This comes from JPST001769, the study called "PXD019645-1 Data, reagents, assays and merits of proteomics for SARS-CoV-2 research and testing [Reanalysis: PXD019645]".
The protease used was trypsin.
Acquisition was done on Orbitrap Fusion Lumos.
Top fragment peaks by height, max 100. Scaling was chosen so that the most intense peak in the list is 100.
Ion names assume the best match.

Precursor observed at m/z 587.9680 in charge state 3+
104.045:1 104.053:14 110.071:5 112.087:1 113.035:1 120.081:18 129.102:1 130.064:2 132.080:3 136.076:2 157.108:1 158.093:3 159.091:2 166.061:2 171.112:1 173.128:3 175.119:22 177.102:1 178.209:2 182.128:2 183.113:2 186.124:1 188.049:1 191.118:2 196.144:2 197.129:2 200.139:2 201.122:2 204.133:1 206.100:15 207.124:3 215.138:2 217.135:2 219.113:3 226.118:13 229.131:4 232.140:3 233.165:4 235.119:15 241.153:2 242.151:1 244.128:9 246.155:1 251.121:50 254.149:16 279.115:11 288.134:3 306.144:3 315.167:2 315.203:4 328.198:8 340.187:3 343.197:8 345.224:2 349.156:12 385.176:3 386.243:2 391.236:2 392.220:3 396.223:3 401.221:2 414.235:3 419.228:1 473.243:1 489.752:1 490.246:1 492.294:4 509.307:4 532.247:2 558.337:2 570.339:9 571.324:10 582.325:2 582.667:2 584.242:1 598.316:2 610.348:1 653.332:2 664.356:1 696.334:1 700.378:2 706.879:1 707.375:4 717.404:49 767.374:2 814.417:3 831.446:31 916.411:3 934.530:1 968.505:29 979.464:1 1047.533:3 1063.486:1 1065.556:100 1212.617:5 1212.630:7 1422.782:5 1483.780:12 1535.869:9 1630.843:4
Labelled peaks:
m/z 175.119: y1
m/z 232.140: y2
m/z 345.224: y3
m/z 492.294: y4
m/z 717.404: y6
m/z 831.446: y7
m/z 968.505: y8
m/z 1065.556: y9
m/z 1212.630: y10
m/z 706.879: y12^2+
m/z 1483.780: y13
m/z 1630.843: y14
m/z 279.115: b2
m/z 157.108: y1-H2O
m/z 158.093: y1-NH3
m/z 328.198: y3-NH3
m/z 700.378: y6-NH3
m/z 814.417: y7-NH3
m/z 251.121: a2
m/z 171.112: int(IG)
m/z 173.128: int(SL-CO)
m/z 183.113: int(SL-H2O)
m/z 191.118: int(FA-CO)
m/z 201.122: int(SL)
m/z 207.124: int(PH-CO)
m/z 219.113: int(FA)
m/z 226.118: int(PQ)
m/z 235.119: int(PH)
m/z 288.134: int(FAS-H2O)
m/z 306.144: int(FAS)
m/z 419.228: int(FASL)
m/z 104.053: imm(M)
m/z 110.071: imm(H)
m/z 112.087: imm(R-NH3)
m/z 120.081: imm(F)
Candidates, best first:
* MFASLFPHNPQFIGR (prob. 99%)
Mods: none
Theoretical neutral mass: 1760.8821 Da
Cleavages seen: 12 of 14
Observed mass: 1760.882 Da